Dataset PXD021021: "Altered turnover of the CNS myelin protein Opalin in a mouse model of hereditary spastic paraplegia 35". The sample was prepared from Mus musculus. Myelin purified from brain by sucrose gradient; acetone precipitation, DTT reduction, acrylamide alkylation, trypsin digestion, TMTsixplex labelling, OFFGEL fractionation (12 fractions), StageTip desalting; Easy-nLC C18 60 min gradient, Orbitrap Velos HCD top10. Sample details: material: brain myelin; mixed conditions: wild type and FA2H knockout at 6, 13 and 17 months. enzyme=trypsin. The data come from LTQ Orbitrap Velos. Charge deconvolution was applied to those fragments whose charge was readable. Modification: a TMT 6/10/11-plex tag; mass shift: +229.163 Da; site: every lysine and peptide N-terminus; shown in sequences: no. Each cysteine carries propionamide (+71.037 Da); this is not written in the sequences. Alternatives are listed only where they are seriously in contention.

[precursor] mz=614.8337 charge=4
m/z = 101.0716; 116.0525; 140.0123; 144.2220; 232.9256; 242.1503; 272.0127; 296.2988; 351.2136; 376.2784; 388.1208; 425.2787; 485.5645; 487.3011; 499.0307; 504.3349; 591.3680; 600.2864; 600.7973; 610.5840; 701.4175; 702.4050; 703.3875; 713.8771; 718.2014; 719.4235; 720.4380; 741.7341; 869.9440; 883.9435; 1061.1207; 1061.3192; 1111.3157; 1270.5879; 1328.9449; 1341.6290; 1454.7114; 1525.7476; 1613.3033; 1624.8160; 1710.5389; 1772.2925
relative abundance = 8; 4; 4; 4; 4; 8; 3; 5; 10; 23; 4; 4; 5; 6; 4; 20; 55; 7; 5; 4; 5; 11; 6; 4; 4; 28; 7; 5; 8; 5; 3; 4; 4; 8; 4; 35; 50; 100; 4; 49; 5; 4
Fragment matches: 376.2784 -> y1, 504.3349 -> y2, 591.3680 -> y3, 719.4235 -> y4, 600.2864 -> b7^2, 1270.5879 -> b8, 1341.6290 -> b9, 1454.7114 -> b10, 1525.7476 -> b11, 1624.8160 -> b12, 487.3011 -> y2-NH3, 701.4175 -> y4-H2O, 702.4050 -> y4-NH3, 351.2136 -> y4-H2O^2, 610.5840 -> p-NH3^4, 242.1503 -> IQ internal, 101.0716 -> imm Q
Best candidate: QYCHTHEAALAVIQSQK - 99%
Mods: only the fixed ones
Elemental formula: C102[13C]8H176N28[15N]2O31S
Theoretical neutral mass: 2455.3048 Da
Share of listed intensity explained: 79%
Bond coverage: 10 of 16
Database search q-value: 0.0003
From protein: C-type lectin domain family 2 member L (Clec2l, P0C7M9)
Species: Mus musculus
Observed mass: 2455.306 Da
Order taken from the database: Q1-E7